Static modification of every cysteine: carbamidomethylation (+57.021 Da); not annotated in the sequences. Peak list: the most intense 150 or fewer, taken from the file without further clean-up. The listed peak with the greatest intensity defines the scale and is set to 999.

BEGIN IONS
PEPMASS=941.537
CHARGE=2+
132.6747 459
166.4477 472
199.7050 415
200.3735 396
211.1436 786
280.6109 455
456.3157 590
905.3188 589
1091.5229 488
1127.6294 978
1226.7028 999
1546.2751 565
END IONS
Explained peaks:
211.1436 b2
456.3157 y4
1127.6294 y11
1226.7028 y12
Interpretation: LPAFNIVGVLEGTDPVLK 60%
Neutral mass: 1881.059 Da

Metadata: The sample analysed here came from Flavobacterium johnsoniae. For digestion, trypsin was used. Measurements were performed with Q Exactive Plus as the instrument. The software merged each recognised isotope cluster into one peak at charge 1.